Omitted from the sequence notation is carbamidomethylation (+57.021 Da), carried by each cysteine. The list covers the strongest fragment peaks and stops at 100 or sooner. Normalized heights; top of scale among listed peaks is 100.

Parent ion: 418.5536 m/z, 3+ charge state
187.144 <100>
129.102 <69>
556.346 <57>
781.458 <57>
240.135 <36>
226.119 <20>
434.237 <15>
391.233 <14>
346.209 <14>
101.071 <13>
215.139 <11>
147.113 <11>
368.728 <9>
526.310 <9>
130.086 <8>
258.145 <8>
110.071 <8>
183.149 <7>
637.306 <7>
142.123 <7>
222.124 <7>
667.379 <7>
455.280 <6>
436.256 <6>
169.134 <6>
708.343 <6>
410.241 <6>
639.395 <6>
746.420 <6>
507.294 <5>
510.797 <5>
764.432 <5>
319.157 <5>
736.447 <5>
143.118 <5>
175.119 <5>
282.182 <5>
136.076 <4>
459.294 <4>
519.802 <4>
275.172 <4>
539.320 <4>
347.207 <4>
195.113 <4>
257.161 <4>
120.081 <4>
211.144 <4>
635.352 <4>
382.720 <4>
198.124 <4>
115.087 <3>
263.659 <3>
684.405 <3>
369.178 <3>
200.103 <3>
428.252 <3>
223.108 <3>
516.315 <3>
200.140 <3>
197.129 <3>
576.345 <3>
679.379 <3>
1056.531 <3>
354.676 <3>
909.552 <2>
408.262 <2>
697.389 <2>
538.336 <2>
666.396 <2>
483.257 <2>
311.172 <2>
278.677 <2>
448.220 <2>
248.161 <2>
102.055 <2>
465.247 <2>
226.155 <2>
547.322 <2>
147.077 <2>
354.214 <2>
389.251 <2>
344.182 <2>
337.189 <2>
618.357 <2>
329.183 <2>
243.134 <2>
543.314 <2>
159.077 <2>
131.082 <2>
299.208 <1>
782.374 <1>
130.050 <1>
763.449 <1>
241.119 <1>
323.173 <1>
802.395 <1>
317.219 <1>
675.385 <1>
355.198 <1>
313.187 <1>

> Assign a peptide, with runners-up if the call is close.
* EKEAEIT[Phospho]IIK (0.95)

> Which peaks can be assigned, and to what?
147.113 → y1
187.144 → y3++
667.379 → y5
434.237 → y7++
258.145 → b2
129.102 → y1-H2O
130.086 → y1-NH3
240.135 → b2-H2O
241.119 → b2-NH3
369.178 → b3-H2O
102.055 → a1
311.172 → internal KEA-H2O
329.183 → internal KEA

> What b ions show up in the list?
b2.

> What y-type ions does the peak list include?
y1, y3, y5 and y7.